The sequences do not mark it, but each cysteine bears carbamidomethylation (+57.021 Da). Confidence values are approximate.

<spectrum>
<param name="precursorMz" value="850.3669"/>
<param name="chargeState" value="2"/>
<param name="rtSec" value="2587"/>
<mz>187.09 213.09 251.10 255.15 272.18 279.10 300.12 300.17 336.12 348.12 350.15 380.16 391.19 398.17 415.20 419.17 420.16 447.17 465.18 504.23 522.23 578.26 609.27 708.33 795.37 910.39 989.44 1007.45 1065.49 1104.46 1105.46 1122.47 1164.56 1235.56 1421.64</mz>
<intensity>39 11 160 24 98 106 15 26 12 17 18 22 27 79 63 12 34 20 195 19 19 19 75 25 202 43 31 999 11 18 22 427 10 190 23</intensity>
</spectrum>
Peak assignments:
391.19 → y_3
522.23 → y_4
609.27 → y_5
708.33 → y_6
795.37 → y_7
910.39 → y_8
1007.45 → y_9
504.23 → y_9^2
1122.47 → y_10
1235.56 → y_11
1421.64 → y_12
279.10 → b_2
465.18 → b_3
578.26 → b_4
989.44 → y_9-H2O
1104.46 → y_10-H2O
1105.46 → y_10-NH3
447.17 → b_3-H2O
251.10 → a_2
213.09 → internal DP
272.18 → internal WI-CO
300.12 → internal PDS
300.17 → internal WI
350.15 → internal YW
415.20 → internal WID
Matches: {"DYWIDPDSVSMSER": 0.99}
Calculated mass: 1698.7196 Da
Error: -0.2 ppm
Species: Chaetomium thermophilum
Cleavage: one end was not made by the enzyme

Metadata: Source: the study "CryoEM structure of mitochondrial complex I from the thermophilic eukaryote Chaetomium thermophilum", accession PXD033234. Origin (species): Thermochaetoides thermophila. Experimental condition: material: purified mitochondrial complex I. Peptides were generated by digestion with trypsin. Measured on Orbitrap Fusion Lumos (HCD).